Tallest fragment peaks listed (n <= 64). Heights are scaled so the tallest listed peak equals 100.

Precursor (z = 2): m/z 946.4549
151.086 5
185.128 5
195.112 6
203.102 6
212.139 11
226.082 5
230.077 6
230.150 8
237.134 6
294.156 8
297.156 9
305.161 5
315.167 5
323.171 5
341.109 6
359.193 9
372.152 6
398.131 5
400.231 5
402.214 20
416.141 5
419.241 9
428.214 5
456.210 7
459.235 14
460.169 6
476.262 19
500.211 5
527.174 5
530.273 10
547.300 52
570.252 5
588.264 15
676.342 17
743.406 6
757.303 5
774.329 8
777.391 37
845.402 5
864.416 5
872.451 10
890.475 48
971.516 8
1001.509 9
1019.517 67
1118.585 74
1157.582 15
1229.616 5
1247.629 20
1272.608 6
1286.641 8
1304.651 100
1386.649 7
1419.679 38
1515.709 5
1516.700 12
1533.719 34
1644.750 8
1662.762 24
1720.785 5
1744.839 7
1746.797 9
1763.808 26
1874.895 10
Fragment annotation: {"419.241": "y3 +PRF", "476.262": "y4 +G", "547.300": "y5 +A", "676.342": "y6 +E", "777.391": "y7 +T", "890.475": "y8 +L", "1019.517": "y9 +E", "1118.585": "y10 +V", "1247.629": "y11 +E", "1304.651": "y12 +G", "1419.679": "y13 +D", "1533.719": "y14 +N", "1662.762": "y15 +E", "1763.808": "y16 +T", "230.150": "b2 +KT", "359.193": "b3 +E", "588.264": "b5 +ND", "774.329": "b7 +GE", "305.161": "y2-NH3", "402.214": "y3-NH3", "459.235": "y4-NH3", "530.273": "y5-NH3", "1001.509": "y9-H2O", "1229.616": "y11-H2O", "1286.641": "y12-H2O", "1515.709": "y14-H2O", "1516.700": "y14-NH3", "1644.750": "y15-H2O", "1746.797": "y16-NH3", "212.139": "b2-H2O", "456.210": "b4-NH3", "570.252": "b5-H2O", "757.303": "b7-NH3", "230.077": "internal ND", "416.141": "internal ENDG", "460.169": "internal TEND"}
Peptide: KTENDGEVELTEAGPRF (99%)
Modified residues: none
Chemical formula: C80H126N22O31
Error: -0.4 ppm
Intensity explained: 80%
Cleavages seen: 14 of 16
From protein: Brix domain-containing protein ZK795.3 (ZK795.3, O62518)
Location: 230-246
Organism: Caenorhabditis elegans
Neutral mass: 1890.895 Da

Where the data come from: The sample was obtained from Caenorhabditis elegans. The protease used was chymotrypsin.